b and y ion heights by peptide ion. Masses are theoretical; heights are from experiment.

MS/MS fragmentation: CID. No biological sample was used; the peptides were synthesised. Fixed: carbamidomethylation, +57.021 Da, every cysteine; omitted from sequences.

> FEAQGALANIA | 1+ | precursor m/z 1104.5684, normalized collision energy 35
604.273 (2.0) b6;
629.362 (2.0) y7;
717.357 (7.0) b7;
757.420 (3.0) y8;
788.394 (11.0) b8;
828.457 (4.0) y9;
902.437 (15.0) b9;
1015.521 (100.0) b10

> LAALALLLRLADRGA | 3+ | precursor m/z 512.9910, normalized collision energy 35
185.128 (10.0) b2;
256.166 (6.0) b3;
369.250 (3.0) b4;
379.717 (3.0) y7²⁺;
436.259 (6.0) y8²⁺;
440.287 (3.0) b5;
468.324 (7.0) b9²⁺;
489.242 (1.0) y5;
492.801 (8.0) y9²⁺;
549.343 (11.0) y10²⁺;
553.371 (2.0) b6;
584.862 (29.0) y11²⁺;
602.326 (4.0) y6;
641.404 (18.0) y12²⁺;
666.455 (1.0) b7;
676.922 (100.0) y13²⁺;
712.441 (15.0) y14²⁺;
779.539 (1.0) b8

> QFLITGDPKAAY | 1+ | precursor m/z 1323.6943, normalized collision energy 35
389.218 (2.0) b3;
452.250 (1.0) y4;
502.302 (2.0) b4;
549.303 (100.0) y5;
603.350 (2.0) b5;
721.352 (4.0) y7;
775.398 (20.0) b7;
822.399 (9.0) y8;
935.483 (7.0) y9;
1000.546 (3.0) b9;
1048.567 (6.0) y10;
1071.583 (13.0) b10;
1142.620 (39.0) b11;
1195.636 (2.0) y11

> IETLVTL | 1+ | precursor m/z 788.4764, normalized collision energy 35
243.134 (2.0) b2;
332.218 (2.0) y3;
344.182 (11.0) b3;
445.302 (3.0) y4;
457.266 (17.0) b4;
546.350 (7.0) y5;
556.334 (100.0) b5;
657.382 (47.0) b6;
675.392 (3.0) y6

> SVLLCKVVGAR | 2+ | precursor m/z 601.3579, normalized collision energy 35
175.119 (2.0) y1;
187.108 (10.0) b2;
246.156 (2.0) y2;
300.192 (28.0) b3;
303.178 (16.0) y3;
315.208 (2.0) y6²⁺;
395.224 (18.0) y7²⁺;
402.246 (27.0) y4;
413.276 (9.0) b4;
451.766 (25.0) y8²⁺;
501.314 (44.0) y5;
508.308 (100.0) y9²⁺;
514.302 (1.0) b10²⁺;
557.842 (5.0) y10²⁺;
573.307 (13.0) b5;
629.409 (39.0) y6;
701.401 (7.0) b6;
789.440 (79.0) y7;
800.470 (14.0) b7;
899.538 (13.0) b8;
902.524 (31.0) y8;
956.560 (2.0) b9;
1015.608 (18.0) y9;
1027.597 (5.0) b10

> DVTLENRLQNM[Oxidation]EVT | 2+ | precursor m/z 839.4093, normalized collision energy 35
495.212 (1.0) y4;
558.277 (2.0) b5;
609.255 (6.0) y5;
665.825 (5.0) b11²⁺;
672.320 (3.0) b6;
730.346 (40.0) b12²⁺;
732.362 (3.0) y12²⁺;
737.313 (5.0) y6;
779.880 (100.0) b13²⁺;
781.896 (3.0) y13²⁺;
828.421 (5.0) b7;
941.505 (15.0) b8;
1006.499 (1.0) y8;
1069.564 (25.0) b9;
1120.542 (3.0) y9;
1183.607 (6.0) b10;
1249.584 (1.0) y10;
1330.642 (4.0) b11;
1459.685 (2.0) b12

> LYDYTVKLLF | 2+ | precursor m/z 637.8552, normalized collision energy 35
277.155 (21.0) b2;
279.170 (16.0) y2;
310.213 (1.0) y5²⁺;
392.182 (29.0) b3;
442.232 (2.0) b7²⁺;
498.774 (7.0) b8²⁺;
520.349 (36.0) y4;
555.245 (53.0) b4;
581.313 (3.0) y9²⁺;
619.418 (68.0) y5;
656.293 (18.0) b5;
720.465 (47.0) y6;
755.361 (24.0) b6;
883.529 (39.0) y7;
996.540 (49.0) b8;
998.556 (83.0) y8;
1109.624 (100.0) b9;
1161.619 (2.0) y9

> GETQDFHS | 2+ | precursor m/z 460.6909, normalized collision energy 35
187.071 (29.0) b2;
243.109 (14.0) y2;
288.119 (18.0) b3;
367.659 (100.0) y6²⁺;
390.177 (21.0) y3;
408.170 (8.0) b7²⁺;
416.178 (10.0) b4;
432.180 (6.0) y7²⁺;
505.204 (31.0) y4;
531.205 (14.0) b5;
633.263 (27.0) y5;
678.273 (9.0) b6;
734.310 (72.0) y6;
815.332 (2.0) b7

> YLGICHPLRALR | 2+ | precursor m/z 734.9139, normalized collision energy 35
277.155 (4.0) b2;
288.203 (2.0) y2;
334.176 (8.0) b3;
359.240 (4.0) y3;
363.243 (1.0) y6²⁺;
421.205 (2.0) b7²⁺;
431.772 (3.0) y7²⁺;
447.260 (2.0) b4;
477.747 (3.0) b8²⁺;
511.787 (5.0) y8²⁺;
515.341 (5.0) y4;
555.797 (3.0) b9²⁺;
568.329 (4.0) y9²⁺;
591.316 (7.0) b10²⁺;
596.840 (8.0) y10²⁺;
607.291 (6.0) b5;
628.425 (4.0) y5;
647.858 (9.0) b11²⁺;
653.382 (8.0) y11²⁺;
725.478 (100.0) y6;
744.350 (8.0) b6;
841.403 (1.0) b7;
862.537 (5.0) y7;
954.487 (2.0) b8;
1022.568 (4.0) y8;
1110.588 (4.0) b9;
1181.625 (2.0) b10;
1192.673 (1.0) y10;
1294.709 (20.0) b11

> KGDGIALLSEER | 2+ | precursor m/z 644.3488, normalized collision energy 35
301.151 (20.2) b3;
304.162 (37.1) y2;
328.192 (1.1) b7²⁺;
358.172 (2.2) b4;
373.706 (1.1) y6²⁺;
384.734 (4.5) b8²⁺;
409.224 (2.2) y7²⁺;
433.204 (4.5) y3;
465.766 (2.2) y8²⁺;
471.256 (24.7) b5;
520.236 (27.0) y4;
542.293 (11.2) b6;
551.791 (3.4) y10²⁺;
557.293 (2.2) b11²⁺;
580.301 (6.7) y11²⁺;
633.320 (38.2) y5;
655.377 (11.2) b7;
746.404 (38.2) y6;
768.461 (21.4) b8;
817.441 (100.0) y7;
855.493 (4.5) b9;
930.525 (12.4) y8;
984.536 (40.5) b10;
987.547 (50.6) y9;
1102.574 (12.4) y10;
1113.579 (13.5) b11;
1159.595 (50.6) y11

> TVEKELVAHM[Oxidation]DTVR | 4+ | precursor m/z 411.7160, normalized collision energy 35
201.123 (11.0) b2;
315.492 (2.0) y8³⁺;
319.152 (2.0) y5²⁺;
336.522 (3.0) b9³⁺;
350.697 (2.0) b6²⁺;
353.187 (1.0) y9³⁺;
387.682 (3.0) y6²⁺;
396.201 (7.0) y10³⁺;
400.232 (3.0) b7²⁺;
423.200 (12.0) y7²⁺;
438.899 (3.0) y11³⁺;
472.735 (12.0) y8²⁺;
481.914 (100.0) y12³⁺;
490.262 (2.0) y4;
504.280 (1.0) b9²⁺;
514.936 (24.0) y13³⁺;
529.277 (5.0) y9²⁺;
587.304 (1.0) b5;
593.798 (4.0) y10²⁺;
637.297 (2.0) y5;
700.388 (2.0) b6

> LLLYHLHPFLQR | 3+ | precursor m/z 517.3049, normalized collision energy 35
227.175 (7.0) b2;
330.695 (13.0) y5²⁺;
340.259 (2.0) b3;
416.262 (2.0) y3;
445.766 (3.0) b7²⁺;
455.767 (3.0) y7²⁺;
524.296 (4.0) y8²⁺;
563.330 (2.0) y4;
605.828 (16.0) y9²⁺;
640.382 (1.0) b5;
660.383 (7.0) y5;
662.370 (100.0) y10²⁺;
718.912 (10.0) y11²⁺;
797.442 (3.0) y6;
890.525 (5.0) b7

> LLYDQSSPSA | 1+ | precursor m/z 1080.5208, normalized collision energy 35
361.172 (4.3) y4;
390.239 (2.1) b3;
505.266 (4.3) b4;
576.262 (9.6) y6;
633.324 (18.1) b5;
691.289 (8.5) y7;
720.356 (16.0) b6;
807.388 (100.0) b7;
854.353 (24.5) y8;
904.441 (9.6) b8;
967.437 (3.2) y9;
991.473 (25.5) b9